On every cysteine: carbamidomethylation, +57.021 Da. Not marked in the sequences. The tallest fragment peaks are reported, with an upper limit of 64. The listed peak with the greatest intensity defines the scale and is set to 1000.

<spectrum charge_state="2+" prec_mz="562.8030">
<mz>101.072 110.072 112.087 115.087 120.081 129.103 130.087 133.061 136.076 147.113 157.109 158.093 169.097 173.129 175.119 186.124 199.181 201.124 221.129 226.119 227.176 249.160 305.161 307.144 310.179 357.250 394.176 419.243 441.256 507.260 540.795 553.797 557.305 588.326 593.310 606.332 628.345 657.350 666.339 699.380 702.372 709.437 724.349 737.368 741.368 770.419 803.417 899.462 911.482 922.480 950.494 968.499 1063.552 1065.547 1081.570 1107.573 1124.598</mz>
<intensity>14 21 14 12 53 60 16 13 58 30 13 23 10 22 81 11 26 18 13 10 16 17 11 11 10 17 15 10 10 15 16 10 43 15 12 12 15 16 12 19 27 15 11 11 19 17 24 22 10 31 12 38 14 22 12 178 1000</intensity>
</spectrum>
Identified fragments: 175.12 [y1], 741.37 [y6], 911.48 [y8], 968.50 [y9], 441.26 [b5], 221.13 [b5^2], 588.33 [b6], 702.37 [b7], 803.42 [b8], 950.49 [b9], 157.11 [y1-H2O], 158.09 [y1-NH3], 305.16 [y2-NH3], 666.34 [y5-H2O], 724.35 [y6-NH3], 553.80 [prec-H2O^2], 1124.60 [prec], 112.09 [immonium R-NH3], 120.08 [immonium F]
Assignment: RGAVGFNTFR
Estimated probability: 0.99
Chemical formula: C50H77N17O13
Monoisotopic mass: 1123.5887 Da
Matched intensity: 61%
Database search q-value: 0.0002
Measured neutral mass: 1123.591 Da
Order not shown by the fragments: A3-V4

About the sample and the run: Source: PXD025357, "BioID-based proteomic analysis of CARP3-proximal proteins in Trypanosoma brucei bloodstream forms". Source organism: Trypanosoma brucei. Experimental condition: material: cells; time: bloodstream form. Proteolysis: trypsin. Acquired on Q Exactive. Fragments with a clear isotope pattern were recalculated as singly charged ions.